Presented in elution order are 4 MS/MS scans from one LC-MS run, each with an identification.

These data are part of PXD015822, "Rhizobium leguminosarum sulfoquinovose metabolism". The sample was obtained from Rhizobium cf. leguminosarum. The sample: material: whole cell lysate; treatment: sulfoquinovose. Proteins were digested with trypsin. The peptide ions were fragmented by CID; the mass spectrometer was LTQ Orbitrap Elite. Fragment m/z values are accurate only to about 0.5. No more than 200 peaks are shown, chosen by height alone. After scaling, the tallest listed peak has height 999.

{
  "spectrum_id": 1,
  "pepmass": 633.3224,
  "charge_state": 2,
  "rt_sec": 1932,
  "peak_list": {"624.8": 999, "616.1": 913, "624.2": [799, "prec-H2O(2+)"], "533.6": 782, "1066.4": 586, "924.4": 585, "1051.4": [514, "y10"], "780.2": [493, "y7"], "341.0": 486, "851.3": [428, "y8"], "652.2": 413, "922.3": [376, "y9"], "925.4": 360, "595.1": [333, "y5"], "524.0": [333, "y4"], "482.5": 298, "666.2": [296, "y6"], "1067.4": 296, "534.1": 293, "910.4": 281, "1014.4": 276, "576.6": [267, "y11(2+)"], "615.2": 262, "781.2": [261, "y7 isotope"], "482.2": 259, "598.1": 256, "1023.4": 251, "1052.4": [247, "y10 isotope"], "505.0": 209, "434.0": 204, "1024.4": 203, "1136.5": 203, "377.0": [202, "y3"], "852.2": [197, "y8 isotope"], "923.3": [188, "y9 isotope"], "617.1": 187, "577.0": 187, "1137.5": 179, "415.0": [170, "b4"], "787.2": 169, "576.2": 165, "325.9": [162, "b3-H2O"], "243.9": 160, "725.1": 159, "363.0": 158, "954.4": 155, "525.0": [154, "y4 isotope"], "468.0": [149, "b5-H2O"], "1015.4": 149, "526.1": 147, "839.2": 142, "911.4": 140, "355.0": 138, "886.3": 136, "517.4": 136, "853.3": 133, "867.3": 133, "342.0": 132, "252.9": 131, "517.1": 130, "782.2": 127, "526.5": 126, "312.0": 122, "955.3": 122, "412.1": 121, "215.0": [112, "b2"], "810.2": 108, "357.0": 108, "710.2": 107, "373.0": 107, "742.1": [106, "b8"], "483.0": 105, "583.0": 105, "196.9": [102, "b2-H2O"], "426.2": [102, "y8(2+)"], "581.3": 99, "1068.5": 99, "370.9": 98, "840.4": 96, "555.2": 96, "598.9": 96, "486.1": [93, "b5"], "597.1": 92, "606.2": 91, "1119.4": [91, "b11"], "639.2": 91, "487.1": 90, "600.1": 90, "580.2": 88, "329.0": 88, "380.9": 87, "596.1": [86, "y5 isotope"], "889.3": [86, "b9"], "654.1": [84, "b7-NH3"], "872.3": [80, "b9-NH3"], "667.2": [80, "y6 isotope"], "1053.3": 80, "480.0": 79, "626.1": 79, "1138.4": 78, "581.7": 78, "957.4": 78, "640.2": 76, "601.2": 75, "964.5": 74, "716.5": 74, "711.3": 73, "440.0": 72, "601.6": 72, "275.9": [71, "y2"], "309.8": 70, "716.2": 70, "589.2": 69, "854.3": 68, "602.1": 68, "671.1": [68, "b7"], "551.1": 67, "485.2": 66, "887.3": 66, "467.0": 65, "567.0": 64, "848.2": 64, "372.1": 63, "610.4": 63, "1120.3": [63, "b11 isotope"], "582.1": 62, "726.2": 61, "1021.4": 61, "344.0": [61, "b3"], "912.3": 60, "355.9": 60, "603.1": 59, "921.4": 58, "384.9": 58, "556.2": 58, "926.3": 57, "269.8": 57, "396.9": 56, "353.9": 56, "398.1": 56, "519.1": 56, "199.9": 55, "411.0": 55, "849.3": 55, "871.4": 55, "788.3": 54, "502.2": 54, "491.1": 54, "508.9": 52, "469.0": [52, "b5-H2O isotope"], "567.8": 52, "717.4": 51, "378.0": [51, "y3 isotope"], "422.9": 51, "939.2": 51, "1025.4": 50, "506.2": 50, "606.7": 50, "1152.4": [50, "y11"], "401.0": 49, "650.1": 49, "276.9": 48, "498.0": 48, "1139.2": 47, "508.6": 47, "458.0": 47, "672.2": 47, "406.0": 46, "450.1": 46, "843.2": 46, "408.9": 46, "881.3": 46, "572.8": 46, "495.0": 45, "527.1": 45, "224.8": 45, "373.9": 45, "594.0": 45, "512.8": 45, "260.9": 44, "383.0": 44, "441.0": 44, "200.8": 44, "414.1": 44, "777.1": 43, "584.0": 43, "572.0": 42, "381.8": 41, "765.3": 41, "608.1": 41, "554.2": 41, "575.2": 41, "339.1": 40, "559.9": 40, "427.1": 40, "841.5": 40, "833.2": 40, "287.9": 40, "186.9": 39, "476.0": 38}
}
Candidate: LTEAANAAFTEK
Assignment confidence: near certain
Could also be: none
Share of listed intensity explained: 26%
Bonds covered: 11 of 11

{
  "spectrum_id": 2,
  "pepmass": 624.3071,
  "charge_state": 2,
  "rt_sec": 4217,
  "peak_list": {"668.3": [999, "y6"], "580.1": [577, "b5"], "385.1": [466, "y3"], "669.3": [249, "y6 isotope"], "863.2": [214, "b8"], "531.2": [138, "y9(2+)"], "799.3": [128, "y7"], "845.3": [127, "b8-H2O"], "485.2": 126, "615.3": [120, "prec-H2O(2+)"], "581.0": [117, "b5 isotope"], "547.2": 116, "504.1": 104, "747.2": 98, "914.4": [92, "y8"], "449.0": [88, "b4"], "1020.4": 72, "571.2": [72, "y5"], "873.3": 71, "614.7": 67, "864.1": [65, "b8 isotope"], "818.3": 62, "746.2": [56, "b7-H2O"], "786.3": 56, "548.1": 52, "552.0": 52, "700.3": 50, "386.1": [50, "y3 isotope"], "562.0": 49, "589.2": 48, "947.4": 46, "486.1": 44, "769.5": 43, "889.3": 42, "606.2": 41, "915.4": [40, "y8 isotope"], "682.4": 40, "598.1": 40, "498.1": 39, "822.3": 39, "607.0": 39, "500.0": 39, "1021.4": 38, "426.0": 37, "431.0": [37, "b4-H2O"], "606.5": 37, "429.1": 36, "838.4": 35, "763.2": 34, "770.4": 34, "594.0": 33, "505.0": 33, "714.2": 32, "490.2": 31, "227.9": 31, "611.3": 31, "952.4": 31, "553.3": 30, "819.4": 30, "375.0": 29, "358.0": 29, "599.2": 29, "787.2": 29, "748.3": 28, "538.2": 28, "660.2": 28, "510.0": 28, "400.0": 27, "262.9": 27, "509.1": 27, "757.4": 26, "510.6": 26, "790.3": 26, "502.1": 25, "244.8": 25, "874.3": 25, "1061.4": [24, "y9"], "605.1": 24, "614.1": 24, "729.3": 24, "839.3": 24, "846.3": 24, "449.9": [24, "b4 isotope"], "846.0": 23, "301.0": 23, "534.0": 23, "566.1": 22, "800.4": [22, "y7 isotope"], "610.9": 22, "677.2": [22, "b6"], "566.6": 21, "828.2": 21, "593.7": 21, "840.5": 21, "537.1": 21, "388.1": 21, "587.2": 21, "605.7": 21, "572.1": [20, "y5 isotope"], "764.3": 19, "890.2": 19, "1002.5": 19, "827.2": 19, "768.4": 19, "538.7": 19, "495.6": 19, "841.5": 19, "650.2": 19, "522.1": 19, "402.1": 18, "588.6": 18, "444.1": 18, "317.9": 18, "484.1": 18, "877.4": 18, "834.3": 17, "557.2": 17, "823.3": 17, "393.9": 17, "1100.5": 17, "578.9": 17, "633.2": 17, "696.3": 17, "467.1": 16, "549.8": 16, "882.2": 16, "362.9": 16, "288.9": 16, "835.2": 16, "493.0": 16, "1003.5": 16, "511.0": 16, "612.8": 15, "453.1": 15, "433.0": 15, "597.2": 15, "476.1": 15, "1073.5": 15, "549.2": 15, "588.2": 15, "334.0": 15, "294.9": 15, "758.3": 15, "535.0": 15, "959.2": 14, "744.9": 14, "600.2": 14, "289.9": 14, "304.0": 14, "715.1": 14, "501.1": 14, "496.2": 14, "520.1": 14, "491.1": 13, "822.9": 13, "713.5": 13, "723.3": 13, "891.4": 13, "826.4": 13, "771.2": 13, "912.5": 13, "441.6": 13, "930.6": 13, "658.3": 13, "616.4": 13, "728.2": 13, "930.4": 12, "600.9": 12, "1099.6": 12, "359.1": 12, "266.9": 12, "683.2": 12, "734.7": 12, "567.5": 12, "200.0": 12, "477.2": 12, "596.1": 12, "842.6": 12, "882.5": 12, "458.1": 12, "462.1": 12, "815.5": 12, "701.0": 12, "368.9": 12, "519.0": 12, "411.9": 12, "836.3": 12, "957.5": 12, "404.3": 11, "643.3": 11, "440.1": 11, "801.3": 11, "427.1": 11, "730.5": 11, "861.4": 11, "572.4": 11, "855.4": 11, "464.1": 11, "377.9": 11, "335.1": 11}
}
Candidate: ADFDMPSVPIR
Assignment confidence: near certain
Could also be: none
Share of listed intensity explained: 46%
Bonds covered: 6 of 10

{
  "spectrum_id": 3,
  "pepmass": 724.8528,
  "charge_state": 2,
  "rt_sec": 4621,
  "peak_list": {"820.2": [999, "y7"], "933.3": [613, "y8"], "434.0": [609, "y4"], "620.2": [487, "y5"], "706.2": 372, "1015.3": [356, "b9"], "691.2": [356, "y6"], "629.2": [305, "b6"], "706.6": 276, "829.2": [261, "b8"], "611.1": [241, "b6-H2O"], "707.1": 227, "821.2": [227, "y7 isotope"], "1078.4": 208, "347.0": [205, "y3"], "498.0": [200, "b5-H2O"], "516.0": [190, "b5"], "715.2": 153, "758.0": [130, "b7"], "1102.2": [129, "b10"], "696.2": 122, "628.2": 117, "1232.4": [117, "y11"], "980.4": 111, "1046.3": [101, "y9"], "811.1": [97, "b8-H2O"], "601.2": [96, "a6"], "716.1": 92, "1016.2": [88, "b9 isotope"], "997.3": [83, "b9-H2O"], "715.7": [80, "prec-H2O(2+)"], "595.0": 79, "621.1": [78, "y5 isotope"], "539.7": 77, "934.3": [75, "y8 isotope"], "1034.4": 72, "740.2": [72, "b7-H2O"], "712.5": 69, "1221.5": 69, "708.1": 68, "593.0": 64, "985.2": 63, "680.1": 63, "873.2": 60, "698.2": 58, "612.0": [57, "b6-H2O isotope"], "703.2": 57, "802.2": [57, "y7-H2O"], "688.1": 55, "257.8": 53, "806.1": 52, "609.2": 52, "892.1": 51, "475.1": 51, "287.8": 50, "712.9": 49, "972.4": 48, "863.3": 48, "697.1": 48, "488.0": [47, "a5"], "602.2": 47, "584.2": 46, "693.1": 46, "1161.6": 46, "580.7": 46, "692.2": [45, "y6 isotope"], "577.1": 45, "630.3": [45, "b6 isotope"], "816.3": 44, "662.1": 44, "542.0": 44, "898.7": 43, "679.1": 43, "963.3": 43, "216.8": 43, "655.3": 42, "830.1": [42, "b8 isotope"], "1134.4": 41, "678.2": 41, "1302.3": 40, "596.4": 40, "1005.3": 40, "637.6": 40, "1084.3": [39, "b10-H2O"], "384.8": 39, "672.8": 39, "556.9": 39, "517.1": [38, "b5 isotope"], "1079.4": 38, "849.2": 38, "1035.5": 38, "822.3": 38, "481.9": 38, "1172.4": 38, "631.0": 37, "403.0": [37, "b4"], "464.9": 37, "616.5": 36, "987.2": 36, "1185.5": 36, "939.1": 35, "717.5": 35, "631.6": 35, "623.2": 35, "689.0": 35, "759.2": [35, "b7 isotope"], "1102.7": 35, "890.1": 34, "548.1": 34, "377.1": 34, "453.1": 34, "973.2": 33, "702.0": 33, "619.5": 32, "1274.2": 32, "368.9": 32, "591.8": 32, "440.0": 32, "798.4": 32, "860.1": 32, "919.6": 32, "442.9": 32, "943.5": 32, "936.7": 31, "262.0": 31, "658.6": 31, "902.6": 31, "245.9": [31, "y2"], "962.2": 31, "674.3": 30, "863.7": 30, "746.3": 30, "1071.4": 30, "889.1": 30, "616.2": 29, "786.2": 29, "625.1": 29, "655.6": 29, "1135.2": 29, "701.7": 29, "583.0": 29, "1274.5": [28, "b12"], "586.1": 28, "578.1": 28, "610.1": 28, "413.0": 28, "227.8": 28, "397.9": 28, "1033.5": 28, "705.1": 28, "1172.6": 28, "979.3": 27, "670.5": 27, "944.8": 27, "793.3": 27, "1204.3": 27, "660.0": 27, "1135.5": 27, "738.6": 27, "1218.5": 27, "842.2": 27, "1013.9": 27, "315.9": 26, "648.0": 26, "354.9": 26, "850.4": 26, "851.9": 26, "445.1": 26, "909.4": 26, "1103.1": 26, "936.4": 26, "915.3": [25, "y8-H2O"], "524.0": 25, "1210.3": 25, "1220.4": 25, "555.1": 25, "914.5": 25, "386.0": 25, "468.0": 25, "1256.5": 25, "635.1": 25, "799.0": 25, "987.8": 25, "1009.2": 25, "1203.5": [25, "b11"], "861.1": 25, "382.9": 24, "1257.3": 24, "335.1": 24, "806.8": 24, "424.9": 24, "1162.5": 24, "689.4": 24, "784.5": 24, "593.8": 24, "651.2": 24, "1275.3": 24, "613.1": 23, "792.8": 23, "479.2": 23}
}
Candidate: SEADLIEAWSTAR
Assignment confidence: near certain
Could also be: none
Share of listed intensity explained: 49%
Bonds covered: 10 of 12

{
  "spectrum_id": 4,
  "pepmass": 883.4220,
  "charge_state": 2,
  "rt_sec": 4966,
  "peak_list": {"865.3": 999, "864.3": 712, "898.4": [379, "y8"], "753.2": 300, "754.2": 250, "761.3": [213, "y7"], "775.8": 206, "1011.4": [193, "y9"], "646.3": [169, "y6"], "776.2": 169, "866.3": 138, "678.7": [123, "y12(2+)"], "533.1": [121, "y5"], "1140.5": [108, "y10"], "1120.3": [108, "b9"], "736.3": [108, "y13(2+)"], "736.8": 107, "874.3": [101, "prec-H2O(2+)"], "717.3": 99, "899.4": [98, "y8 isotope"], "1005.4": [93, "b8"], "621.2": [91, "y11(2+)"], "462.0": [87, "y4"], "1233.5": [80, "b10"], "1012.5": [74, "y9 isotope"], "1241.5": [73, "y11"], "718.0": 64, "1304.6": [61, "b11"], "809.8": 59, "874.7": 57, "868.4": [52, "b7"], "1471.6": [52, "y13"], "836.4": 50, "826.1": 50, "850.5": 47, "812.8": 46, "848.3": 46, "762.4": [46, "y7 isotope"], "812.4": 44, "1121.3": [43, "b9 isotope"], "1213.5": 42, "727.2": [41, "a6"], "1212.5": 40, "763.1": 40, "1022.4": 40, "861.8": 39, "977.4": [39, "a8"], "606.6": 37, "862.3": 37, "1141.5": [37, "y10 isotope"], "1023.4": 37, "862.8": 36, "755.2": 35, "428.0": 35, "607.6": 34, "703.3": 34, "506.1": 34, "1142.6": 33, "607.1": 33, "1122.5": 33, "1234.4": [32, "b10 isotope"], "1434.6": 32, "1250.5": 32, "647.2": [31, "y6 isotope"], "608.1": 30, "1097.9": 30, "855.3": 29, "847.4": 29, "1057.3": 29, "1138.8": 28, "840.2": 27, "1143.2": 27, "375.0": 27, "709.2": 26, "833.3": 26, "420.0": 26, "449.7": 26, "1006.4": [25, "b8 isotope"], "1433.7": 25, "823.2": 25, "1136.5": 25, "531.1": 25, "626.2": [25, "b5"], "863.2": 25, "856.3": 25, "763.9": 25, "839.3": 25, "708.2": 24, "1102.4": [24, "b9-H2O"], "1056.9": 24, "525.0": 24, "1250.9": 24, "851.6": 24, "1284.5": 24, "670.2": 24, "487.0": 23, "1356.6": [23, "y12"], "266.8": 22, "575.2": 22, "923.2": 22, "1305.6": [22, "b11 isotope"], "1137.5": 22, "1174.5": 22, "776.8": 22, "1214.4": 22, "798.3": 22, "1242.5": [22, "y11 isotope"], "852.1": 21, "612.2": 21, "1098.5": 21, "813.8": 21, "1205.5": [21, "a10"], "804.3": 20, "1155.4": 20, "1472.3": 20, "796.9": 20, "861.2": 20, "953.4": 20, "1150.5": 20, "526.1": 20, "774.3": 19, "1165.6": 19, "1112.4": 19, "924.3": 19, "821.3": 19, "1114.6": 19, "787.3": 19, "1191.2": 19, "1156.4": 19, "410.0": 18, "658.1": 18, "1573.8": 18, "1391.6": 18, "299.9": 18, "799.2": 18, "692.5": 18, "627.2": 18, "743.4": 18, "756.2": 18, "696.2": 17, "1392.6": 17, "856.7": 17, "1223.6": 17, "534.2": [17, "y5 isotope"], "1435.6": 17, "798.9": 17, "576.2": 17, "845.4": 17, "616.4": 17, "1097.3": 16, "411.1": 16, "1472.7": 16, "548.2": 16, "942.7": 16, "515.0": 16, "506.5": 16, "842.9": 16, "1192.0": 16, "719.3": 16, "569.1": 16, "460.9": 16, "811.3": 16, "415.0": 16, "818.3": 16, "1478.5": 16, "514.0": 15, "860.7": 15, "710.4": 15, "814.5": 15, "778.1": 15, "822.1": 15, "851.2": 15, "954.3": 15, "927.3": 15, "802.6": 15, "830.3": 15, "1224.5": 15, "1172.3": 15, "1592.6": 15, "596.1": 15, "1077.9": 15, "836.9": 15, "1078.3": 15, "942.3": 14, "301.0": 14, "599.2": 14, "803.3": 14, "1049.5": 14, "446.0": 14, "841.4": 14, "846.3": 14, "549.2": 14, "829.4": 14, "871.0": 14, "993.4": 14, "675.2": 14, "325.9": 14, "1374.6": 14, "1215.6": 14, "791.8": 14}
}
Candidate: FFDDTELHDLASSIR
Assignment confidence: near certain
Could also be: none
Share of listed intensity explained: 30%
Bonds covered: 10 of 14